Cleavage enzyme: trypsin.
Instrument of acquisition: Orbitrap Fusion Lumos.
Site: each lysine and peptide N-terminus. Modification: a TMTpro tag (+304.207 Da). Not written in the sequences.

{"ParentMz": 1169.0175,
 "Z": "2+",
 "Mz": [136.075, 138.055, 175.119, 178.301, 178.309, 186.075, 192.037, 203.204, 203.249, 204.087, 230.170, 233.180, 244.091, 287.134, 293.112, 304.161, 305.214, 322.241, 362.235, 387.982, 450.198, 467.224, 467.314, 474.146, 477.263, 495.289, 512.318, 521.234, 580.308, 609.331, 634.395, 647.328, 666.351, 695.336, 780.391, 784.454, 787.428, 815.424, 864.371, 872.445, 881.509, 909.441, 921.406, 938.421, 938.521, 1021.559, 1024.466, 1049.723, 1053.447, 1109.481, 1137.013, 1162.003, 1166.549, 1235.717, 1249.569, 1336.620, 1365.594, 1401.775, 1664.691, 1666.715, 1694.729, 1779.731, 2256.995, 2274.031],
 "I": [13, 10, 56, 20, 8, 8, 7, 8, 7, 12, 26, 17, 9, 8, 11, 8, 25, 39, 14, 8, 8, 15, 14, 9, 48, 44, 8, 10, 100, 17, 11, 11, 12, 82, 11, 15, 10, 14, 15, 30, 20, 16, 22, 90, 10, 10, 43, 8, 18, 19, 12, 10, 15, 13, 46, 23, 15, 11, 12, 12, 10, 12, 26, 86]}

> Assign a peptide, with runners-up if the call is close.
W(+3.99)NGNEDM(+15.99)IDQDDLYER - probable

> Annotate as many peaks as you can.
[(136.075, "immonium Y"), (175.119, "y1"), (244.091, "int. NE"), (287.134, "y2-17"), (293.112, "int. YE"), (304.161, "y2"), (305.214, "intact tag"), (450.198, "y3-17"), (467.224, "y3"), (474.146, "int. DQDD"), (495.289, "b1"), (580.308, "y4"), (609.331, "b2"), (666.351, "b3"), (695.336, "y5"), (780.391, "b4"), (909.441, "b5"), (938.421, "y7"), (1024.466, "b6"), (1053.447, "y8"), (1137.013, "precursor-64^2"), (1249.569, "y10-64"), (1664.691, "y14-64")]

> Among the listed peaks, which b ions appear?
b1, b2, b3, b4, b5 and b6.